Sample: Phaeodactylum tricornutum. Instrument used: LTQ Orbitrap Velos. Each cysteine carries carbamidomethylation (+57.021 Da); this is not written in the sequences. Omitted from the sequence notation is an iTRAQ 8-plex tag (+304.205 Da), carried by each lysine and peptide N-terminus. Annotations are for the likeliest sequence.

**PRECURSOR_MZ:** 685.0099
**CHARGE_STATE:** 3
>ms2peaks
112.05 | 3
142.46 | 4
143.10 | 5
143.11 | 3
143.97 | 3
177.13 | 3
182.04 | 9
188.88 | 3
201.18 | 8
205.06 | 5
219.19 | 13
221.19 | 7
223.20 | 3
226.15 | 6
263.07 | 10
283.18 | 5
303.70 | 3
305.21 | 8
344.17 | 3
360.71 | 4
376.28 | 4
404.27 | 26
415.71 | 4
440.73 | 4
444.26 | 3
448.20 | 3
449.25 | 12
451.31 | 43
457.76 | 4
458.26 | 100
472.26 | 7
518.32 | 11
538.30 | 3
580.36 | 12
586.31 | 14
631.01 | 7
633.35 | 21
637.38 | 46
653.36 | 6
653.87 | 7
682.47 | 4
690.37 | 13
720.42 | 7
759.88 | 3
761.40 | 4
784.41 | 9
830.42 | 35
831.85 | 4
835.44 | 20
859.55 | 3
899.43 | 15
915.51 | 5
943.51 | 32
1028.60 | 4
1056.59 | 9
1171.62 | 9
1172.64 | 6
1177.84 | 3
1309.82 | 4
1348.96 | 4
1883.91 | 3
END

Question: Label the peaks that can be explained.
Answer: 451.31 (y1 +K), 580.36 (y2 +E), 637.38 (y3 +G), 784.41 (y4 +M[Oxidation]), 899.43 (y5 +D), 404.27 (b1 +V), 518.32 (b2 +N), 633.35 (b3 +D), 690.37 (b4 +G), 761.40 (b5 +A), 720.42 (y4-CH4SO), 835.44 (y5-CH4SO), 830.42 (b6-H3PO4), 943.51 (b7-H3PO4), 1056.59 (b8-H3PO4), 1171.62 (b9-H3PO4), 376.28 (a1), 205.06 (int(M[Oxidation]G)), 263.07 (int(DM[Oxidation])), 305.21 (cleaved tag), 1172.64 (b9-H3PO4 13C)

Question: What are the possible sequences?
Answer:
#1 VNDGAS[Phospho]LLDM[Oxidation]GEK (prob. 0.99)